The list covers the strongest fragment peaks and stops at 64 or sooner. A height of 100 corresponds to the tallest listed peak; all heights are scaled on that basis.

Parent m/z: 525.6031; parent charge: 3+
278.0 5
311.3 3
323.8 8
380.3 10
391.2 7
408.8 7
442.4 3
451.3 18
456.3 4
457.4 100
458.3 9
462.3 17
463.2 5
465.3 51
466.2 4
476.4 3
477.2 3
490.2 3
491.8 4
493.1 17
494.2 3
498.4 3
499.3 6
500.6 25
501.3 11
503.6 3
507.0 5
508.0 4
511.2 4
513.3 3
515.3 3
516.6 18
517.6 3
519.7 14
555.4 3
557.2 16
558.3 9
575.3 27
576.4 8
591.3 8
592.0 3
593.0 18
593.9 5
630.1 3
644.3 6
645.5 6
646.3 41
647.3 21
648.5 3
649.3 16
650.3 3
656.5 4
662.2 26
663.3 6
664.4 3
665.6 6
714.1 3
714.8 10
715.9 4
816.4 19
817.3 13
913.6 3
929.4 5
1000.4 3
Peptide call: MNSEEAPGIALAIMK - 99%
PTMs: none | Elemental formula: C67H115N17O22S2 | Monoisotopic mass: 1573.7844 Da | Precursor error: +1.9 ppm | Matched intensity: 70% | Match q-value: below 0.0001 | Precursor neutral mass: 1573.787 Da
Assigned peaks:
* 457.4 = y9^2
* 465.3 = b9^2
* 646.3 = y6
* 575.3 = y5
* 662.2 = b6
* 500.6 = b10^2
* 647.3 = y6 isotope
* 816.4 = b8 or y8
* 593.0 = b12^2
* 462.3 = y4
* 493.1 = y10^2
* 649.3 = b13^2
* 557.2 = b11^2 or y11^2
* 519.7 = precursor-H2O^3
* 714.8 = b14^2
* 380.3 = b7^2 or y7^2
* 323.8 = y6^2
* 576.4 = y5 isotope
* 591.3 = b5
* 391.2 = y3
* 663.3 = b6 isotope
* 463.2 = y4 isotope
* 278.0 = y2
* 929.4 = b9
* 1000.4 = b10
* 913.6 = y9

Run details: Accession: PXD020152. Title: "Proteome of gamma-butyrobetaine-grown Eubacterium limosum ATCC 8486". The sample was obtained from Eubacterium limosum. Protease for the digest: trypsin. Source instrument: Orbitrap Fusion. MS2 resolution: low (0.5 m/z tolerance).